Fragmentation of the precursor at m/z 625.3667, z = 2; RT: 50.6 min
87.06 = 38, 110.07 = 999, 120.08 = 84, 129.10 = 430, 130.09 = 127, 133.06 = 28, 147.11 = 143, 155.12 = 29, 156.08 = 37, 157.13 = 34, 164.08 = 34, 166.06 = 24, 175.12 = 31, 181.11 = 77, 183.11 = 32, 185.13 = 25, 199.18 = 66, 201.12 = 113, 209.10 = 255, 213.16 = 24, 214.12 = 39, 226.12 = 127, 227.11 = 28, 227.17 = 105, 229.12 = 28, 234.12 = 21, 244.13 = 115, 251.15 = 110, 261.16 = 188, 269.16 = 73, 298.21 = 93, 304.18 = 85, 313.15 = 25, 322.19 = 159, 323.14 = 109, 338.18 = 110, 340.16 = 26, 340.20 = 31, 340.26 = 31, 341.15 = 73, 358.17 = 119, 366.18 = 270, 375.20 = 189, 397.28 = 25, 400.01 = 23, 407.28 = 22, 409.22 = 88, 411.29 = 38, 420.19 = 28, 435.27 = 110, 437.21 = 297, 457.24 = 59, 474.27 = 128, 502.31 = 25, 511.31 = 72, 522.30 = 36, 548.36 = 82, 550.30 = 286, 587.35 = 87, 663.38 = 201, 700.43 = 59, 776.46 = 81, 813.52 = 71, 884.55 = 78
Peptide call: N[Deamidated]LHALILVNNK
P(correct): 98%
Mods: deamidation on N1; Formula: C56H96N16O16; Calculated monoisotopic mass: 1248.7190 Da; Mass error: -0.1 ppm; Cleavages seen: 9 of 10; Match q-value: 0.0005; From protein: Decorin (DCN, P07585); Location: 106-116; Species: Homo sapiens; Neutral mass: 1248.719 Da; Order not fixed by the main ion series: N1-L2
Peak assignments: 147.11: y1+, 261.16: y2+, 375.20: y3+, 474.27: y4+, 587.35: y5+, 700.43: y6+, 813.52: y7+, 884.55: y8+, 511.31: y9++, 229.12: b2+, 366.18: b3+, 437.21: b4+, 550.30: b5+, 663.38: b6+, 776.46: b7+, 129.10: y1-H2O+, 130.09: y1-NH3+, 244.13: y2-NH3+, 358.17: y3-NH3+, 457.24: y4-NH3+, 420.19: b4-NH3+, 201.12: a2+, 338.18: a3+, 409.22: a4+, 522.30: a5+, 157.13: AL-CO internal, 181.11: HA-CO internal, 185.13: AL internal, 199.18: LI-CO internal, 209.10: HA internal, 213.16: LV internal, 214.12: VN internal, 227.17: LI internal, 251.15: LH internal, 298.21: ALI internal, 322.19: LHA internal, 340.26: LIL internal, 411.29: ALIL internal, 435.27: LHAL internal, 87.06: imm N, 110.07: imm H

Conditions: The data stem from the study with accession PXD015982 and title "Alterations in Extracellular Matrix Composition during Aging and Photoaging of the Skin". The biological source of the sample is Homo sapiens. Recorded for this sample: material: skin, hip. Digestion was done with trypsin. Source instrument: LTQ Orbitrap Velos.